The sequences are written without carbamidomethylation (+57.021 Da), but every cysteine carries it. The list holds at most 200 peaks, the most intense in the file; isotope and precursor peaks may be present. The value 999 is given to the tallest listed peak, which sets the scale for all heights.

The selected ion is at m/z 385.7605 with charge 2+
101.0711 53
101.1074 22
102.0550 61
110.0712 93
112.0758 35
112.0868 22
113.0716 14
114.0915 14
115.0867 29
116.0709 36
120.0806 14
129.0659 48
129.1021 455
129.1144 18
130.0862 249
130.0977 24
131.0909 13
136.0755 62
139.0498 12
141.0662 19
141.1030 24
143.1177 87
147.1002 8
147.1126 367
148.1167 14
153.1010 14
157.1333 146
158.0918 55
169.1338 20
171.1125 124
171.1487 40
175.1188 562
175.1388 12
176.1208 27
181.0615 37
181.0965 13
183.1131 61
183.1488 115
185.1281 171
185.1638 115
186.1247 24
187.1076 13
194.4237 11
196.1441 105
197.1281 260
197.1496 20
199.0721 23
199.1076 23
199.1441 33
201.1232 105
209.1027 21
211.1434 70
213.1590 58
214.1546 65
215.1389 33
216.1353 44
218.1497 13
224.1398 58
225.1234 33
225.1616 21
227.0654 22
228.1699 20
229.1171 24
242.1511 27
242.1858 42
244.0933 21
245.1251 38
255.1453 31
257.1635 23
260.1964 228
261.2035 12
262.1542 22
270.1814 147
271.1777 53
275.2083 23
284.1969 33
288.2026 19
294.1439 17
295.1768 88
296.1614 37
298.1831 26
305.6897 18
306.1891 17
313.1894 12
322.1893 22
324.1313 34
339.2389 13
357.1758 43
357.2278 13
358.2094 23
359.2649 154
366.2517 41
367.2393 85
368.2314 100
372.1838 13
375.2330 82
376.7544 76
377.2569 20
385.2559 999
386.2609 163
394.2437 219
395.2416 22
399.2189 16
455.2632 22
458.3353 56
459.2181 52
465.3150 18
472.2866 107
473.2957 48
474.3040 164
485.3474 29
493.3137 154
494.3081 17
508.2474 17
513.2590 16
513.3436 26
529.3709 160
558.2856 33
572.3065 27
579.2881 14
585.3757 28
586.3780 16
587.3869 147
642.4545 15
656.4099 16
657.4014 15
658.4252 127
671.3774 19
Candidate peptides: {"QLAVVLK": "99%"}
Formula: C36H67N9O9
Calculated mass: 769.5062 Da
Mass error: +0.4 ppm
Share of listed intensity explained: 32%
Bonds covered: 6 of 6
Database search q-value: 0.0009
Order not shown by the fragments: none
Fragment matches:
m/z 147.1126: y1+
m/z 260.1964: y2+
m/z 359.2649: y3+
m/z 458.3353: y4+
m/z 529.3709: y5+
m/z 642.4545: y6+
m/z 242.1511: b2+
m/z 313.1894: b3+
m/z 129.1021: y1-H2O+
m/z 130.0862: y1-NH3+
m/z 242.1858: y2-H2O+
m/z 224.1398: b2-H2O+
m/z 225.1234: b2-NH3+
m/z 295.1768: b3-H2O+
m/z 296.1614: b3-NH3+
m/z 394.2437: b4-H2O+
m/z 493.3137: b5-H2O+
m/z 101.0711: a1+
m/z 214.1546: a2+
m/z 376.7544: precursor-H2O++
m/z 270.1814: internal-AVV
m/z 284.1969: internal-LAV
m/z 101.1074: imm(K)
m/z 131.0909: y1-NH3+ isotope
m/z 148.1167: y1+ isotope
m/z 377.2569: precursor-H2O++ isotope

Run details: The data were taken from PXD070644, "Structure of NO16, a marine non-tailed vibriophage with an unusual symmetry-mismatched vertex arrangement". The study covers Vibrio anguillarum and Elsinorevirus NO16. Protein cleavage by trypsin. Mass spectrometer: Orbitrap Exploris 240. Fragmentation method: HCD.